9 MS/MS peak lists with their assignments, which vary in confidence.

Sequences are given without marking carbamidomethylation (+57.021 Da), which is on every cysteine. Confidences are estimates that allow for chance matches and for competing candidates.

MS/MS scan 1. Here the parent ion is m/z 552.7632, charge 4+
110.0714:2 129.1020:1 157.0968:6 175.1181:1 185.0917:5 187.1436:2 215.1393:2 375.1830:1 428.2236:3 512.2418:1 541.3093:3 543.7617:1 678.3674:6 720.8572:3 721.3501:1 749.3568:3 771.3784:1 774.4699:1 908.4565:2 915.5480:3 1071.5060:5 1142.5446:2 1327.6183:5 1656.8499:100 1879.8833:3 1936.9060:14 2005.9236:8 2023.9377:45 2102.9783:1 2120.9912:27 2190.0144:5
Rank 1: SPSGSQRPSVSDDTEHLVN(-17.03)GR - likely
Assigned peaks: 110.0714 -> immonium H; 157.0968 -> a2; 175.1181 -> y1; 185.0917 -> b2; 428.2236 -> y4; 512.2418 -> y9 2+; 541.3093 -> y5; 678.3674 -> y6; 908.4565 -> y8; 1879.8833 -> b18; 1936.9060 -> y18; 2005.9236 -> y19-H2O; 2023.9377 -> y19; 2102.9783 -> y20-H2O; 2120.9912 -> y20

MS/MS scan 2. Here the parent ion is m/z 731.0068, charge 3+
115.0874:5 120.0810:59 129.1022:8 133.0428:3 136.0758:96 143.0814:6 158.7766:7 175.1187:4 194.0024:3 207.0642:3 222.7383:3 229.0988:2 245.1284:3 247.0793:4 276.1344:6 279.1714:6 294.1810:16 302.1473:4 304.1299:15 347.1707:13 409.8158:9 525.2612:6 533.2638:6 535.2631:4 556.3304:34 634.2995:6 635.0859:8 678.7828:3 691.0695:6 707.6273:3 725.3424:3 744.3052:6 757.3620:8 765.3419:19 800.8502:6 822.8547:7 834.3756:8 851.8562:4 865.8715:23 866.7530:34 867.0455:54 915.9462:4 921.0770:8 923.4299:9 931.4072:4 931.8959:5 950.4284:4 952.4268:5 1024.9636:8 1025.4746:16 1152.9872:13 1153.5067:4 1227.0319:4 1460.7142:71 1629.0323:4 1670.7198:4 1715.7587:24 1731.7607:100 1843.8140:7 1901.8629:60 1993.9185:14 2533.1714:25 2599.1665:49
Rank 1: unassigned

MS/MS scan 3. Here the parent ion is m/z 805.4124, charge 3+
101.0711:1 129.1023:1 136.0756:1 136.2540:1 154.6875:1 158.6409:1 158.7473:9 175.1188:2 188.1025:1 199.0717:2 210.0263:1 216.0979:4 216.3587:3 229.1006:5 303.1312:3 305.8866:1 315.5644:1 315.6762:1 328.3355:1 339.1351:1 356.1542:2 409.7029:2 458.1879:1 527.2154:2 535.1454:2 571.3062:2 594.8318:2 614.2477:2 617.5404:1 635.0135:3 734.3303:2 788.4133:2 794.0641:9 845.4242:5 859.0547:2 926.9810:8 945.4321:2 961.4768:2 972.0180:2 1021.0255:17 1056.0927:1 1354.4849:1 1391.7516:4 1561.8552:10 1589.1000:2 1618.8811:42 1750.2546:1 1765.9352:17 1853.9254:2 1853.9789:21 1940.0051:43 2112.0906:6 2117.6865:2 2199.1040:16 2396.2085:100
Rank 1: QSSATSSFGGLGGGSVR(+28.03)FGPGVAFR - unlikely
Assigned peaks: 101.0711 -> a1; 175.1188 -> y1; 188.1025 -> a2; 199.0717 -> b2-NH3; 216.0979 -> b2; 303.1312 -> b3; 356.1542 -> b4-H2O; 458.1879 -> b5-NH3; 926.9810 -> y19 2+; 1021.0255 -> y21 2+; 1391.7516 -> y14; 1561.8552 -> y16; 1618.8811 -> y17; 1765.9352 -> y18; 1940.0051 -> y20; 2112.0906 -> y22; 2199.1040 -> y23

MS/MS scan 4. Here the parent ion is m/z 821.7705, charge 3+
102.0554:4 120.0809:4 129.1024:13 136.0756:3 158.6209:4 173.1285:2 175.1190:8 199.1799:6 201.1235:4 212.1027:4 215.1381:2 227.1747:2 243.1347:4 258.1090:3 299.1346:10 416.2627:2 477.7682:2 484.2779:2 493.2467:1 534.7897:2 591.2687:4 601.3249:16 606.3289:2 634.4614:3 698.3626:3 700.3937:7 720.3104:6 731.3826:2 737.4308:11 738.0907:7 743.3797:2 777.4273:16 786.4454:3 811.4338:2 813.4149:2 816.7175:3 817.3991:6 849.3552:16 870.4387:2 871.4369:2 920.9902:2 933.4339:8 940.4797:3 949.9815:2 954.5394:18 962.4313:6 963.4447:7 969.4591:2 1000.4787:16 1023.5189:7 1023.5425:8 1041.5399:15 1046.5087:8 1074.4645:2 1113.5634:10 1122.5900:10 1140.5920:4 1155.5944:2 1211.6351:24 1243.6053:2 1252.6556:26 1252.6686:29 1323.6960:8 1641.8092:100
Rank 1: GYAGHVIIETVAPNSPAAIADLQR - probable
PTMs: none | Theoretical neutral mass: 2462.2918 Da | Precursor error: -0.9 ppm | Matched intensity: 32%
Assigned peaks: 102.0554 -> immonium E; 136.0756 -> immonium Y; 175.1190 -> y1; 299.1346 -> internal PNS; 416.2627 -> y3; 477.7682 -> y9 2+; 606.3289 -> b12 2+; 698.3626 -> b7; 786.4454 -> y7; 811.4338 -> b8; 940.4797 -> b9; 954.5394 -> y9; 1023.5189 -> b10-H2O; 1023.5425 -> y10-H2O; 1041.5399 -> b10; 1122.5900 -> b11-H2O; 1140.5920 -> b11; 1155.5944 -> y11; 1211.6351 -> b12; 1252.6686 -> y12; 1323.6960 -> y13

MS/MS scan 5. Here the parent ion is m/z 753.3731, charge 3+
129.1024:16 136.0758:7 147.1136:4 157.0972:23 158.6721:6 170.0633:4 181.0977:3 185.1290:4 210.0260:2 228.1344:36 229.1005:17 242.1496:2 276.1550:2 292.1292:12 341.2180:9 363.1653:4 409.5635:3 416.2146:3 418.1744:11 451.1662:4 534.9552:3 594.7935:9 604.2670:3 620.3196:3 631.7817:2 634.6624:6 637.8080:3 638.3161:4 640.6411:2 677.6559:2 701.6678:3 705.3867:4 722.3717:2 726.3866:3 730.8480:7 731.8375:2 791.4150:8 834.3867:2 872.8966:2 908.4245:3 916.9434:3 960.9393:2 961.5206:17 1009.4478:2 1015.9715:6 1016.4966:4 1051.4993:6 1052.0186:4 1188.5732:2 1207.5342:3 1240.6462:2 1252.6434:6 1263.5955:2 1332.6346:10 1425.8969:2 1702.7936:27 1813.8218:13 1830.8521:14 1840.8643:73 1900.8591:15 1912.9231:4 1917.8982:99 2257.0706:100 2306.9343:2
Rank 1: (+43.01)-LALSQNQQSSGAAGPTGKNEEK - unlikely
Assigned peaks: 129.1024 -> a1; 147.1136 -> y1; 157.0972 -> b1; 185.1290 -> internal AL; 228.1344 -> b2; 276.1550 -> y2; 341.2180 -> b3; 730.8480 -> y15 2+; 1051.4993 -> y21 2+; 1332.6346 -> y14; 1702.7936 -> y17; 1813.8218 -> y18-NH3; 1830.8521 -> y18; 1900.8591 -> y19-NH3; 1917.8982 -> y19

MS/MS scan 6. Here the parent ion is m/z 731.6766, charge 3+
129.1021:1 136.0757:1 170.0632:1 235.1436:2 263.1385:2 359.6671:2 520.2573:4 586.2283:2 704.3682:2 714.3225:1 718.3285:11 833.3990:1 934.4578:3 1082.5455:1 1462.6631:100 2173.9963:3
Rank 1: GGQGYRPQGQKSNDPM(+15.99)NQGR with an M+2 precursor - possible
Assigned peaks: 136.0757 -> immonium Y; 359.6671 -> y6 2+; 718.3285 -> y6

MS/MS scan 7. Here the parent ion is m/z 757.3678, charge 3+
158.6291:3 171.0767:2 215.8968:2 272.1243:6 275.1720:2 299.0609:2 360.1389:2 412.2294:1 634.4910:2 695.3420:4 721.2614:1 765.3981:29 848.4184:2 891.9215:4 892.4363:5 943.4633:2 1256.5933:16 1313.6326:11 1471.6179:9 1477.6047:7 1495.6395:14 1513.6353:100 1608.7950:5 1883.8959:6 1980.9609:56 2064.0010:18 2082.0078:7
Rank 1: STTPTSSPFR(+14.02)ATSTSPNSQSSK - unlikely
Assigned peaks: 171.0767 -> b2-H2O; 272.1243 -> b3-H2O; 848.4184 -> y16 2+; 1608.7950 -> y15; 1883.8959 -> y18; 1980.9609 -> y19; 2064.0010 -> y20-H2O; 2082.0078 -> y20

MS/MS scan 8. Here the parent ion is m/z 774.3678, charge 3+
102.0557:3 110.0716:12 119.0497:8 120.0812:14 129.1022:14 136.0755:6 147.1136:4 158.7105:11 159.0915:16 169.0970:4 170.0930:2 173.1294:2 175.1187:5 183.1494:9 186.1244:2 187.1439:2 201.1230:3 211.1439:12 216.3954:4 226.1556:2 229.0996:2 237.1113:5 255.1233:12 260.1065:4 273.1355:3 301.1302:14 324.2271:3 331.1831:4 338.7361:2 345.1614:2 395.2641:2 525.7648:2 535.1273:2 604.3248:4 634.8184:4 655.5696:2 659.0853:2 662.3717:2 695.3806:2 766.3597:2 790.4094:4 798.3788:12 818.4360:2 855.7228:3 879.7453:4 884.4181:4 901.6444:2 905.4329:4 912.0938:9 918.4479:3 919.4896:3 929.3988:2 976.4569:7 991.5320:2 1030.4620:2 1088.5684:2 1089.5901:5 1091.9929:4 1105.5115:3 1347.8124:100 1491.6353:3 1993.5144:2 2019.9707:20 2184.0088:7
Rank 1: HYWEVDVTGKEAWDLGVCR with an M+1 precursor - probable
PTMs: only the fixed ones | Theoretical neutral mass: 2319.0743 Da | Matched intensity: 24%
Assigned peaks: 102.0557 -> immonium E; 110.0716 -> immonium H; 136.0755 -> immonium Y; 159.0915 -> immonium W; 175.1187 -> y1; 273.1355 -> a2; 301.1302 -> b2; 604.3248 -> y5; 905.4329 -> y7; 976.4569 -> y8; 1030.4620 -> b8; 1105.5115 -> y9; 2019.9707 -> y17

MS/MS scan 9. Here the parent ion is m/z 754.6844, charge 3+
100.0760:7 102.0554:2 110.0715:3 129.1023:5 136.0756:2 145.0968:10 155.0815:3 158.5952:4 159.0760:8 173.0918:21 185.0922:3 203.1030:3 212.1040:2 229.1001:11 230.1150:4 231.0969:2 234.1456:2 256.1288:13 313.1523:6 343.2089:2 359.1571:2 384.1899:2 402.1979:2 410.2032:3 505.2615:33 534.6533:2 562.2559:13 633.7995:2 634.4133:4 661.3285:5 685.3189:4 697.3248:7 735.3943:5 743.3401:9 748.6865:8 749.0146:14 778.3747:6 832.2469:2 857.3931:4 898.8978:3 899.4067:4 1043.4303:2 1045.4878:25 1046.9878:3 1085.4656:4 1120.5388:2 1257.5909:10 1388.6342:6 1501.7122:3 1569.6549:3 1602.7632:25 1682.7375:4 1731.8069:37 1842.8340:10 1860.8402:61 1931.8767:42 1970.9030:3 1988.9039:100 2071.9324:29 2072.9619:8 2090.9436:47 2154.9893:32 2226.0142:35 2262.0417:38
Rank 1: ATTGAEETLMHDQVKP(+15.99)SSSKE - likely
Assigned peaks: 102.0554 -> immonium E; 110.0715 -> immonium H; 145.0968 -> a2; 155.0815 -> b2-H2O; 159.0760 -> internal TG; 173.0918 -> b2; 231.0969 -> internal ET; 256.1288 -> b3-H2O; 313.1523 -> b4-H2O; 384.1899 -> b5-H2O; 402.1979 -> b5; 697.3248 -> y19 3+; 748.6865 -> p-H2O 3+; 749.0146 -> p-NH3 3+; 778.3747 -> y7; 857.3931 -> y15-H2O 2+; 1045.4878 -> y19 2+; 1120.5388 -> y10; 1257.5909 -> y11; 1388.6342 -> y12; 1501.7122 -> y13; 1602.7632 -> y14; 1731.8069 -> y15; 1842.8340 -> y16-H2O; 1860.8402 -> y16; 1931.8767 -> y17; 1970.9030 -> y18-H2O; 1988.9039 -> y18; 2071.9324 -> y19-H2O; 2072.9619 -> y19-NH3; 2262.0417 -> p

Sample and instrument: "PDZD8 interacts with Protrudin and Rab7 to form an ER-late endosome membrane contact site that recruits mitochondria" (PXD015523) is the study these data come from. Sample source (organism): Homo sapiens. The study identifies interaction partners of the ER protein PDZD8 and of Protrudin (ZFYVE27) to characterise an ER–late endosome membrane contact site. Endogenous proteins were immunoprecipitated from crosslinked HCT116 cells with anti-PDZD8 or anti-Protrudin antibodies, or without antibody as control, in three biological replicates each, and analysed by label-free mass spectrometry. The digesting enzyme was trypsin. Instrument | Q Exactive Plus. The peak lists were processed by MaxQuant, which moves fragments of known charge to their 1+ m/z.